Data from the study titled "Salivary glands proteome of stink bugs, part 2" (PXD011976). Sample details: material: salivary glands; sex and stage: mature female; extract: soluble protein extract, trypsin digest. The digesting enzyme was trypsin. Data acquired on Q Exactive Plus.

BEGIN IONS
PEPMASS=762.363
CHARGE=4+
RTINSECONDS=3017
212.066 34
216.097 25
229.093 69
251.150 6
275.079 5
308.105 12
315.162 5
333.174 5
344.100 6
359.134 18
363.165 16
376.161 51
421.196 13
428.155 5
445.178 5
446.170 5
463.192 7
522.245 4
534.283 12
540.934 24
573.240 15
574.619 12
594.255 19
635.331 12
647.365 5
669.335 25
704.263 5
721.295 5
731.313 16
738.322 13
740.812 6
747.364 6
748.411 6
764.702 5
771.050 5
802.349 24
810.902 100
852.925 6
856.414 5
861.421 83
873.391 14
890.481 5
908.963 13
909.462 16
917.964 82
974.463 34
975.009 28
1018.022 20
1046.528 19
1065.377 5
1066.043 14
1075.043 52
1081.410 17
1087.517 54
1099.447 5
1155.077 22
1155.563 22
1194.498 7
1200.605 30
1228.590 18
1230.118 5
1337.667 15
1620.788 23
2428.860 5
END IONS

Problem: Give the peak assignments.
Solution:
mz,ion
333.17,y3
594.26,y5
731.31,y6
802.35,y7
873.39,y8
1087.52,y10
1200.61,y11
1337.67,y12
669.34,y12²⁺
1620.79,y14
810.90,y14²⁺
540.93,y14³⁺
861.42,y15²⁺
574.62,y15³⁺
917.96,y16²⁺
1018.02,y18²⁺
1046.53,y19²⁺
1075.04,y20²⁺
1228.59,y22²⁺
229.09,b2
376.16,b3
463.19,b4
738.32,b6
315.16,y3-H2O
908.96,y16-H2O²⁺
909.46,y16-NH3²⁺
1066.04,y20-H2O²⁺
212.07,b2-NH3
359.13,b3-NH3
445.18,b4-H2O
446.17,b4-NH3
573.24,b5-H2O
721.30,b6-NH3
1081.41,b10-H2O
1194.50,b11-H2O
216.10,SQ internal
251.15,HI internal
275.08,C(+57.02)GG internal
308.11,FC(+57.02) internal
363.17,FSQ internal
421.20,PWH internal
522.25,TPWH internal
534.28,PWHI internal
647.37,PWHIL internal
748.41,PWHILT internal

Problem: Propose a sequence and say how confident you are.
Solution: NNFSQFC(+57.02)GGSIITPWHILTAAHC(+57.02)TEGK (99%)

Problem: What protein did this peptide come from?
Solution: limulus clotting factor C (NEZAVI_LOCUS6137, A0A9P0H5S6), residues 97 to 123.